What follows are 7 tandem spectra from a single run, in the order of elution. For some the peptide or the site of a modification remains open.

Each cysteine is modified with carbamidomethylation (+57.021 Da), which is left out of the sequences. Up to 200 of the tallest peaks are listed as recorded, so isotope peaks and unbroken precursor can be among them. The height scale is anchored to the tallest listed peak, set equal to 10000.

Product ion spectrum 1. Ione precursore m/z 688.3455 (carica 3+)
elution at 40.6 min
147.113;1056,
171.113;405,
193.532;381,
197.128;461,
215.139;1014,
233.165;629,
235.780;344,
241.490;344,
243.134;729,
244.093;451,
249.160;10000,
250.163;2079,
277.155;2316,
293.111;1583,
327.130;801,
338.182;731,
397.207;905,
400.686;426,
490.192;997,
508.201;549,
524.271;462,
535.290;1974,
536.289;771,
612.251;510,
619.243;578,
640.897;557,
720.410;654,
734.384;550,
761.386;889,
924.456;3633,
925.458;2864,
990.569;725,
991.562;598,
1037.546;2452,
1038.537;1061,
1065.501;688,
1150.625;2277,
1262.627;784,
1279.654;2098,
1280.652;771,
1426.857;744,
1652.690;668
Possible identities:
1. YLEGSAYEIIYNHLSYK, 99%
Bond coverage: 7 of 16
Matched peaks: {"147.113": "y1", "215.139": "internal-LE-CO", "243.134": "internal-LE", "249.160": "a2", "250.163": "a2 13C", "277.155": "b2", "293.111": "internal-YE", "338.182": "internal-HLS", "397.207": "y3", "761.386": "y6", "924.456": "y7", "925.458": "y7 13C", "1037.546": "y8", "1150.625": "y9"}

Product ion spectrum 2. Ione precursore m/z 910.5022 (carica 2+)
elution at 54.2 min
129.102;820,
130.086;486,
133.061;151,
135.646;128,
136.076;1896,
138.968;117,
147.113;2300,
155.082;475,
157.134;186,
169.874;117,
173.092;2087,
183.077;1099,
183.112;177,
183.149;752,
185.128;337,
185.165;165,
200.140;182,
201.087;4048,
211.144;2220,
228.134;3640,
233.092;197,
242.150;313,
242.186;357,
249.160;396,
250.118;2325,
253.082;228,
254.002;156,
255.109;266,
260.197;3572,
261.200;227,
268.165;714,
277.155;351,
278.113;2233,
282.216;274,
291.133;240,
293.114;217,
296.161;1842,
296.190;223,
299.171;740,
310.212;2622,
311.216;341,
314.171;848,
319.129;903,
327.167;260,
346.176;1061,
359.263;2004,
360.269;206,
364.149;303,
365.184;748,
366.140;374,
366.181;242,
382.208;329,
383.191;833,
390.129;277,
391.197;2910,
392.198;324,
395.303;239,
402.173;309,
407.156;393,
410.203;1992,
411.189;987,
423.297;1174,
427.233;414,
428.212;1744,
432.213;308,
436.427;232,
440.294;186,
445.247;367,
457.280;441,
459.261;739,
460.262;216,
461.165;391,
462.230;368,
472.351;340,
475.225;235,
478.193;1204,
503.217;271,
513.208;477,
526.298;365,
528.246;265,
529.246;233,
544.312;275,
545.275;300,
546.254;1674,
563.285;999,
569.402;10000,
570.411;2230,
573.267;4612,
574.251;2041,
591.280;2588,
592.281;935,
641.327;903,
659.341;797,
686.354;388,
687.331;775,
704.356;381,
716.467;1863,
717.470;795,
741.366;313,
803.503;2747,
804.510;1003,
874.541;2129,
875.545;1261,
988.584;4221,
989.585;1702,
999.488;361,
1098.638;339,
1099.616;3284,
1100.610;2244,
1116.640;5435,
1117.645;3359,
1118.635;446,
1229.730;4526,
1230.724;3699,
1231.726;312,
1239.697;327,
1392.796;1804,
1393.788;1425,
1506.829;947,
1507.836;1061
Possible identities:
1. EALNYIQNASFPLVIK, 60%
2. EALNYLQNASFPLVIK, 35%
The I/L forms fit the peaks equally well.
Matched peaks under the best match: {"129.102": "y1-H2O", "130.086": "y1-NH3", "136.076": "imm(Y)", "147.113": "y1", "157.134": "internal-AL-CO", "173.092": "a2", "183.077": "b2-H2O", "183.149": "internal-PL-CO", "185.128": "internal-AL", "200.140": "internal-LN-CO", "201.087": "b2", "211.144": "internal-PL", "228.134": "internal-LN", "242.150": "internal-IQ", "242.186": "y2-H2O", "249.160": "internal-YI-CO", "250.118": "internal-NY-CO", "260.197": "y2", "261.200": "y2 13C", "277.155": "internal-YI", "278.113": "internal-NY", "296.161": "b3-H2O", "299.171": "internal-ALN", "310.212": "internal-PLV", "311.216": "internal-PLV 13C", "314.171": "b3", "359.263": "y3", "360.269": "y3 13C", "391.197": "internal-LNY", "392.198": "internal-LNY 13C", "410.203": "b4-H2O", "411.189": "b4-NH3", "423.297": "internal-PLVI", "427.233": "internal-IQNA", "428.212": "b4", "445.247": "internal-SFPL", "457.280": "internal-FPLV", "472.351": "y4", "563.285": "a5", "569.402": "y5", "573.267": "b5-H2O", "574.251": "b5-NH3", "591.280": "b5", "592.281": "b5 13C", "686.354": "b6-H2O", "687.331": "b6-NH3", "704.356": "b6", "716.467": "y6", "717.470": "y6 13C", "803.503": "y7", "804.510": "y7 13C", "874.541": "y8", "875.545": "y8 13C", "988.584": "y9", "989.585": "y9 13C", "999.488": "b9-H2O", "1098.638": "y10-H2O", "1099.616": "y10-NH3", "1100.610": "y10-NH3 13C", "1116.640": "y10", "1117.645": "y10 13C", "1229.730": "y11", "1230.724": "y11 13C", "1231.726": "y11 13C2", "1392.796": "y12", "1393.788": "y12 13C", "1506.829": "y13", "1507.836": "y13 13C"}

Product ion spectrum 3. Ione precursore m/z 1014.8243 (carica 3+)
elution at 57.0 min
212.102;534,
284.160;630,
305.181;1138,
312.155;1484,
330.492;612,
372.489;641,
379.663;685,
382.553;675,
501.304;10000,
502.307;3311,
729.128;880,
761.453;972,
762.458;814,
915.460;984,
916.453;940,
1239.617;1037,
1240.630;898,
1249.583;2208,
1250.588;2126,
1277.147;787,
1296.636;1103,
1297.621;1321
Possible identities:
1. LKAECAELGYNPVDWGGEYEFIPVSAK, 90%
Bond coverage: 7 of 26
Protein: Translation initiation factor IF-2 (infB, A0AAE7P8D2)
Residues: 571-597
Matched peaks: {"212.102": "internal-NP", "284.160": "internal-PVS", "305.181": "y3", "312.155": "internal-PVD", "501.304": "y5", "502.307": "y5 13C", "761.453": "y7", "762.458": "y7 13C", "915.460": "b8", "1239.617": "y11", "1240.630": "y11 13C", "1249.583": "b11", "1250.588": "b11 13C", "1296.636": "y12"}

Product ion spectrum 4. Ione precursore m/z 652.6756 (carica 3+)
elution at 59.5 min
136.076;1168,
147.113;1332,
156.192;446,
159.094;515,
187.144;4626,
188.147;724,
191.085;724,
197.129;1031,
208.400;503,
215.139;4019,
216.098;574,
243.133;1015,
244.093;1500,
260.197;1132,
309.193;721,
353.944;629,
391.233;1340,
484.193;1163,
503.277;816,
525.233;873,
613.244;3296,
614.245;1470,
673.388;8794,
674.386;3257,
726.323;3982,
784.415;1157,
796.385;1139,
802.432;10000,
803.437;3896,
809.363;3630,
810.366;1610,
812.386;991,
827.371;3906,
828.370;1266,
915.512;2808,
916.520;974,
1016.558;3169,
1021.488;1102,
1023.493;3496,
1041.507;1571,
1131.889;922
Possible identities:
1. SMQHEITLTIEGLNELK, 99%
Bond coverage: 11 of 16
Matched peaks: {"147.113": "y1", "187.144": "internal-IT-CO", "188.147": "internal-IT-CO 13C", "191.085": "a2", "197.129": "internal-IT-H2O", "215.139": "internal-IT", "216.098": "internal-NE-CO", "243.133": "internal-EI", "244.093": "internal-NE", "260.197": "y2", "484.193": "b4", "503.277": "y4", "613.244": "b5", "614.245": "b5 13C", "673.388": "y6", "674.386": "y6 13C", "726.323": "b6", "784.415": "y7-H2O", "802.432": "y7", "803.437": "y7 13C", "809.363": "b7-H2O", "810.366": "b7-H2O 13C", "827.371": "b7", "828.370": "b7 13C", "915.512": "y8", "916.520": "y8 13C", "1016.558": "y9", "1023.493": "b9-H2O", "1041.507": "b9"}

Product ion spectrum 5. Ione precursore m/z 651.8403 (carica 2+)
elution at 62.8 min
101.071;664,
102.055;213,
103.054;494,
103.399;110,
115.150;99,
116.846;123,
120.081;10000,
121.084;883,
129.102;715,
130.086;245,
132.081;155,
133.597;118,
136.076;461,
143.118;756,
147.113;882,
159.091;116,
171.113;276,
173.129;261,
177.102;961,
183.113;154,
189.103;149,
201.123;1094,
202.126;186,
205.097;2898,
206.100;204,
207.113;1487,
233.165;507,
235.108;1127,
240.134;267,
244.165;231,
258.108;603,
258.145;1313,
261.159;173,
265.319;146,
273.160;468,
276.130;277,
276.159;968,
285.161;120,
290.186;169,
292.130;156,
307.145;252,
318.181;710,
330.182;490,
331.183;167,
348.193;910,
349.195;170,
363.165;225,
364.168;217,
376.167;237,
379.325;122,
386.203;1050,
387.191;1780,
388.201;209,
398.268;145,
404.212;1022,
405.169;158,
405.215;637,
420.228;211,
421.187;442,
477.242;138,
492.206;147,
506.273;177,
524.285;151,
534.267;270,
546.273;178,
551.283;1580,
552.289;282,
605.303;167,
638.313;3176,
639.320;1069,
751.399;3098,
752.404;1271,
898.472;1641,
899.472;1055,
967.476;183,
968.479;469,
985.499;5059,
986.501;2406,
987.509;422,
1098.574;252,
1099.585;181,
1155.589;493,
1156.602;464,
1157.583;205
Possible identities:
1. FGISFLSFQEK, 99%
Bond coverage: 9 of 10
Matched peaks: {"101.071": "imm(Q)", "102.055": "imm(E)", "120.081": "imm(F)", "121.084": "imm(F) 13C", "129.102": "y1-H2O", "130.086": "y1-NH3", "143.118": "internal-GI-CO", "147.113": "y1", "171.113": "internal-GI", "173.129": "internal-IS-CO", "177.102": "a2", "183.113": "internal-IS-H2O", "201.123": "internal-IS", "202.126": "internal-IS 13C", "205.097": "b2", "206.100": "b2 13C", "207.113": "internal-SF-CO", "233.165": "internal-FL-CO", "235.108": "internal-SF", "258.108": "internal-QE", "258.145": "y2-H2O", "261.159": "internal-FL", "276.159": "y2", "290.186": "a3", "318.181": "b3", "330.182": "internal-ISF-H2O", "331.183": "internal-ISF-H2O 13C", "348.193": "internal-ISF", "349.195": "internal-ISF 13C", "363.165": "internal-SFQ", "386.203": "y3-H2O", "387.191": "y3-NH3", "404.212": "y3", "405.215": "internal-GISF", "492.206": "internal-SFQE", "534.267": "b5-H2O", "551.283": "y4", "552.289": "y4 13C", "638.313": "y5", "639.320": "y5 13C", "751.399": "y6", "752.404": "y6 13C", "898.472": "y7", "899.472": "y7 13C", "968.479": "y8-NH3", "985.499": "y8", "986.501": "y8 13C", "987.509": "y8 13C2", "1098.574": "y9", "1099.585": "y9 13C"}

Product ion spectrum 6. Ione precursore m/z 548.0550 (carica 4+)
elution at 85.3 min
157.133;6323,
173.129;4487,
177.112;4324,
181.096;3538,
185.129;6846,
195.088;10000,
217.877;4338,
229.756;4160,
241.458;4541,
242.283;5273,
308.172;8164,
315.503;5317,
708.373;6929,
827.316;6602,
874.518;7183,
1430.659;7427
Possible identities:
1. GHLLADTYALAATTGNVFILK, 60%
2. none of these, 40%
Matched peaks: {"195.088": "b2", "308.172": "b3", "708.373": "b7", "874.518": "y8-NH3"}

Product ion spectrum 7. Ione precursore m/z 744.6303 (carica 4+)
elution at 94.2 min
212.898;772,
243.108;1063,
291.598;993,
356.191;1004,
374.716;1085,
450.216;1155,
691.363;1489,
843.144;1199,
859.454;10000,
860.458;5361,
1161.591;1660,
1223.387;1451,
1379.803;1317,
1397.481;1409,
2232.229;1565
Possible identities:
1. LNQAYQIIQTALNQSQGGGMPALNDTTK, 60%
2. none of these, 40%
Matched peaks: {"243.108": "internal-NQ", "356.191": "b3", "691.363": "y6", "859.454": "y8", "860.458": "y8 13C"}

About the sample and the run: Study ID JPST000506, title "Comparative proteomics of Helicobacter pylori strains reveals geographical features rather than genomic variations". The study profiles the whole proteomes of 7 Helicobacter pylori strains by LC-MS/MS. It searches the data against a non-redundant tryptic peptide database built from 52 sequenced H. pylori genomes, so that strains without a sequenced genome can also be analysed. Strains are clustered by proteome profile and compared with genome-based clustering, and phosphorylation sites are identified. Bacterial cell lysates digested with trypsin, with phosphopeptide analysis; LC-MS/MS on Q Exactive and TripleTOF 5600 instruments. The sample: organism: Helicobacter pylori. enzyme=trypsin.